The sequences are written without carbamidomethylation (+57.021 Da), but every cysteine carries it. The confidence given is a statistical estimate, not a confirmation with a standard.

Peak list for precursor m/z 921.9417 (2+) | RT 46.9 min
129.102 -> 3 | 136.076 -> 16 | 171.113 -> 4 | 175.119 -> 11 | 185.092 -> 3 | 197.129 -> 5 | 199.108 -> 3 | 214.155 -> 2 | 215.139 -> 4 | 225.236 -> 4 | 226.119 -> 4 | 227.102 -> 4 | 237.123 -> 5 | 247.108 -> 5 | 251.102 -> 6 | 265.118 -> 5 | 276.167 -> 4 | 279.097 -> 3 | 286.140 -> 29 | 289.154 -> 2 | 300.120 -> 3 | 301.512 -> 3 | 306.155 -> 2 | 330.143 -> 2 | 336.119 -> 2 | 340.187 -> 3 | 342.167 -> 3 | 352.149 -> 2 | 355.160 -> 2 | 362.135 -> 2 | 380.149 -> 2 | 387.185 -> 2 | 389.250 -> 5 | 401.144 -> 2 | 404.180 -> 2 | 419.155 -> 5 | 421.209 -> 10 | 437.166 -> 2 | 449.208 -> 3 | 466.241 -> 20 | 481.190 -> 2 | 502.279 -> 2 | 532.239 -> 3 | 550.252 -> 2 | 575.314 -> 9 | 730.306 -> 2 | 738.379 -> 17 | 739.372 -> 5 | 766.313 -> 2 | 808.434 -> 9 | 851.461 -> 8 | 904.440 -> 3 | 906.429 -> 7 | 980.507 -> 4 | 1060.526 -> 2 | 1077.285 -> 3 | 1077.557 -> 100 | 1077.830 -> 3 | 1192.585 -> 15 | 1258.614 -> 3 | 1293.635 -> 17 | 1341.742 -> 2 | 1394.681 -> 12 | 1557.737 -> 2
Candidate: LGDYTTDPEIYGEITR, secure, 99%
Modified residues: none
Calculated monoisotopic mass: 1841.8683 Da
Mass error: +0.3 ppm
Share of listed intensity explained: 74%
Labelled peaks:
136.076	Imm-Y
171.113	b2
175.119	y1
197.129	internal IT-H2O
199.108	internal PE-CO
215.139	internal IT
227.102	internal PE
237.123	internal YT-CO
247.108	internal YT-H2O
251.102	internal DY-CO
265.118	internal YT
276.167	y2
279.097	internal DY
286.140	b3
336.119	internal GDY
340.187	internal PEI
389.250	y3
421.209	a4
437.166	internal GDYT
449.208	b4
481.190	internal DYTT
532.239	b5-H2O
550.252	b5
575.314	y5
738.379	y6
851.461	y7
980.507	y8
1060.526	y9-NH3
1077.557	y9
1192.585	y10
1293.635	y11
1394.681	y12
1557.737	y13

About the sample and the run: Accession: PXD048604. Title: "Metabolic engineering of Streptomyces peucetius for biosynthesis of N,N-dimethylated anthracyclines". The sample material stems from Streptomyces peucetius subsp. caesius. Cleaved with trypsin. The spectra come from Q Exactive HF, and fragmentation was by HCD.